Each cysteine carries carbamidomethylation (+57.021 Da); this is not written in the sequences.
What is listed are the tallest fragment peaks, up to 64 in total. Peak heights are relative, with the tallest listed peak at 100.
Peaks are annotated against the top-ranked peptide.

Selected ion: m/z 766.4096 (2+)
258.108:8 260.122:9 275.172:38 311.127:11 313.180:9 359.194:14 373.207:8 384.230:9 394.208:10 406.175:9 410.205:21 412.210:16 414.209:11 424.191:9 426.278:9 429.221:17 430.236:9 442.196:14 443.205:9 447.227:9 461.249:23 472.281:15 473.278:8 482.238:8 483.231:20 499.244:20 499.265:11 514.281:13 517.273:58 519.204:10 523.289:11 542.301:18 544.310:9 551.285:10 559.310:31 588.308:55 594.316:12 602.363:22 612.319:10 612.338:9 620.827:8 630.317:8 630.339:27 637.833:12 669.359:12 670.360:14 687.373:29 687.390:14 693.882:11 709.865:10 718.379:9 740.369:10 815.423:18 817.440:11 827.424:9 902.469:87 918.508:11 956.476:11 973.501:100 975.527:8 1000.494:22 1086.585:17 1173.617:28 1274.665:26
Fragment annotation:
275.172 y2
359.194 b4
373.207 int TSLA
517.273 y4
559.310 b6
588.308 y5
612.338 b7-18
630.339 b7
637.833 y12^2
670.360 y6-17
687.373 y6
815.423 y7
827.424 b9-18
902.469 y8
956.476 y9-17
973.501 y9
1086.585 y10
1173.617 y11
1274.665 y12
Peptide candidates:
- SAVTSLASQVANQQK: 99%
Chemical formula: C63H110N20O24
Precursor mass error: +2.9 ppm
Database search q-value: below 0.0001
Order taken from the database: S1-V3, N12-Q13, Q14-K15

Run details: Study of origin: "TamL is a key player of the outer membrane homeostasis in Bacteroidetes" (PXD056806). organism=Flavobacterium johnsoniae. Conditions of this sample: medium: CYE medium. Digestion of the proteins employed trypsin. The instrument was timsTOF Pro.